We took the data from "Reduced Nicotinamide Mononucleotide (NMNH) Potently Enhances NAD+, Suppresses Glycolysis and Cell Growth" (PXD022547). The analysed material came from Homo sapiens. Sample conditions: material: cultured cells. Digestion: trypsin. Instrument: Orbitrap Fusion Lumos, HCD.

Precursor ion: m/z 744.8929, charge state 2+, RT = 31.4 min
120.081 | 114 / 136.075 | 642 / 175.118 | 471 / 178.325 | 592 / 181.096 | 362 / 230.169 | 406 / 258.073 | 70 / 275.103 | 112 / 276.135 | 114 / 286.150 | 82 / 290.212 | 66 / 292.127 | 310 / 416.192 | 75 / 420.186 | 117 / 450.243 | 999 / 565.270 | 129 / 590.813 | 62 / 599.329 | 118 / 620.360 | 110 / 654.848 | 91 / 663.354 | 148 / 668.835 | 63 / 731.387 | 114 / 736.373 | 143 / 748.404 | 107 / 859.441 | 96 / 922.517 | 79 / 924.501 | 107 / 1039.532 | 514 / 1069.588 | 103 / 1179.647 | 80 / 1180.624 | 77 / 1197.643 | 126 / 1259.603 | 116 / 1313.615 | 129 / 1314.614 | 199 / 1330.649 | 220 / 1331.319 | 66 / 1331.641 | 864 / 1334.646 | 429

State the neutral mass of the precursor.
1487.771 Da, from (m/z − 1.00728) × 2.

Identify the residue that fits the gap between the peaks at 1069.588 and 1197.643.
The spacing comes out at 128.055. That corresponds to glutamine (Q), residue mass 128.059.

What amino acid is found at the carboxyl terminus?
R = arginine.

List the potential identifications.
YQQFK(tmt)DFQR [firm]

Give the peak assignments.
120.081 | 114 imm F / 136.075 | 642 imm Y / 175.118 | 471 y1 / 178.325 | 592 ? / 181.096 | 362 ? / 230.169 | 406 tag ion / 258.073 | 70 ? / 275.103 | 112 b2-NH3 / 276.135 | 114 ? / 286.150 | 82 y2-NH3 / 290.212 | 66 ? / 292.127 | 310 b2 / 416.192 | 75 ? / 420.186 | 117 b3 / 450.243 | 999 y3 / 565.270 | 129 y4 / 590.813 | 62 y7-NH3^2 / 599.329 | 118 y7^2 / 620.360 | 110 internal FK(tmt)D / 654.848 | 91 y8-NH3^2 / 663.354 | 148 y8^2 / 668.835 | 63 ? / 731.387 | 114 ? / 736.373 | 143 parent-NH3^2 / 748.404 | 107 ? / 859.441 | 96 ? / 922.517 | 79 y5 / 924.501 | 107 b5 / 1039.532 | 514 b6 / 1069.588 | 103 y6 / 1179.647 | 80 y7-H2O / 1180.624 | 77 y7-NH3 / 1197.643 | 126 y7 / 1259.603 | 116 ? / 1313.615 | 129 ? / 1314.614 | 199 ? / 1330.649 | 220 ? / 1331.319 | 66 ? / 1331.641 | 864 ? / 1334.646 | 429 ?

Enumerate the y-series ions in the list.
y1, y3, y4, y5, y6, y7 and y8.

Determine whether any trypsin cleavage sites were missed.
Cleavage was missed after K5, for a total of 1.

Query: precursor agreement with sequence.
The theoretical m/z is 744.8935, which gives an error of -0.8 ppm.

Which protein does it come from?
ATP-dependent RNA helicase DDX39A (DDX39A, O00148), residues 329 to 337 (shared; other genes: 1).